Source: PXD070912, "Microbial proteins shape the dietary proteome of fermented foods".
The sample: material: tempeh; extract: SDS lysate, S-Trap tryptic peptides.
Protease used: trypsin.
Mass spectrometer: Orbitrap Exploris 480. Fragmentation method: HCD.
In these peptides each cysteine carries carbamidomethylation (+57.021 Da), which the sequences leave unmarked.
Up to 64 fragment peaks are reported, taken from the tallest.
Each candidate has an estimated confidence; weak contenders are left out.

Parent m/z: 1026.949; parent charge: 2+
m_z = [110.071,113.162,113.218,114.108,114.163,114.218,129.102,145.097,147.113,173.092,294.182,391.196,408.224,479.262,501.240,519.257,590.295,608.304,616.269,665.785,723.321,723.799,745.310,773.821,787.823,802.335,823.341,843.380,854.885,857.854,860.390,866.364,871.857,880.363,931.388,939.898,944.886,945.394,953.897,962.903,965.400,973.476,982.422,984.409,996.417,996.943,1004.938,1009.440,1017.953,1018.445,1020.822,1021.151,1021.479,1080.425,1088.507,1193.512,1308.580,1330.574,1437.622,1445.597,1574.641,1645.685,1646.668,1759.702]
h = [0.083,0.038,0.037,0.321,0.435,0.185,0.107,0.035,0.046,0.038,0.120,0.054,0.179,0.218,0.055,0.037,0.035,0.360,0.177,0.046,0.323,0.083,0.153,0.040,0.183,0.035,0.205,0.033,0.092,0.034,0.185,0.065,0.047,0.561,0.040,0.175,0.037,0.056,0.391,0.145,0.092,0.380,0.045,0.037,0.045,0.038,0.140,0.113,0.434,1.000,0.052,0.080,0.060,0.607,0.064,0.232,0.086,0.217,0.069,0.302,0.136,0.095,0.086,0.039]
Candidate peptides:
  TNERDEGYDLHDEANFK | 0.99
Modifications: none
Monoisotopic mass: 2051.8821 Da
Intensity explained: 72%
Bonds covered: 14 of 16
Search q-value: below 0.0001
Order taken from the database: T1-E3
Annotated peaks:
ion	m/z
parent-17^2+	1018.445
b9	1080.425
b15^2+	880.363
parent-18^2+	1017.953
b16^2+	953.897
y8	973.476
y5	608.304
b12	1445.597
b10	1193.512
y4	479.262
b11	1330.574
b14^2+	823.341
y7	860.390
b13^2+	787.823
y3	408.224
b5	616.269
b6	745.310
b13	1574.641
y2	294.182
y1-18	129.102
b14	1645.685
b8	965.400
y14^2+	854.885
y11	1308.580
imm(H)	110.071
y12	1437.622
y9	1088.507
b16-17^2+	945.394
b4	501.240
y3-17	391.196
b15-17^2+	871.857
y1	147.113
b11^2+	665.785
b15	1759.702
b16-18^2+	944.886
y5-18	590.295
b7	802.335